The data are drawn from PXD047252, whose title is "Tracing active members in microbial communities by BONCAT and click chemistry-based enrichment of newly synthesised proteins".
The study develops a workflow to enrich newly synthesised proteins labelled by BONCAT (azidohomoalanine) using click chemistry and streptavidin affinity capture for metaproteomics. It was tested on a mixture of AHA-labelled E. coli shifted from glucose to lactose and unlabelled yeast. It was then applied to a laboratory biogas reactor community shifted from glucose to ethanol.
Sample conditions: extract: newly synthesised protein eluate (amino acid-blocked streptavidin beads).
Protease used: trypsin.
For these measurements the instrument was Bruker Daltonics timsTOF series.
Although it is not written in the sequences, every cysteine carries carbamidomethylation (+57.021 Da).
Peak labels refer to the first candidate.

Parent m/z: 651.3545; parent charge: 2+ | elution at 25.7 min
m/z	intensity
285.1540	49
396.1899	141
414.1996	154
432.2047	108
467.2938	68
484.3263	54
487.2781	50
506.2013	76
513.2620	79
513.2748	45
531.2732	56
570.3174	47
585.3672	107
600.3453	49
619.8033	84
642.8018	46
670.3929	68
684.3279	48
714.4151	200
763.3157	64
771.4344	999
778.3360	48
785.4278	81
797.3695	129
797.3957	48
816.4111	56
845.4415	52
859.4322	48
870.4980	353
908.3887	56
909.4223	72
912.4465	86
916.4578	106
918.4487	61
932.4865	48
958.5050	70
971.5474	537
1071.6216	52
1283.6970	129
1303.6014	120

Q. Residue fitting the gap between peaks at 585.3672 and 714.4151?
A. For a gap of 129.0479, the match is glutamate (E), with residue mass 129.0426.

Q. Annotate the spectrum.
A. y4 (484.3263) | y5 +T (585.3672) | y6 +E (714.4151) | y7 +G (771.4344) | y8 +V (870.4980) | y9 +T (971.5474) | b5 (432.2047) | b6 +V (531.2732) | y4-17 (467.2938) | y11-18(2+) (570.3174) | b5-18 (414.1996) | b6-18 (513.2620)

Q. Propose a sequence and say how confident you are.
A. SGSVTVGETPVIR
Confidence: confident, 99%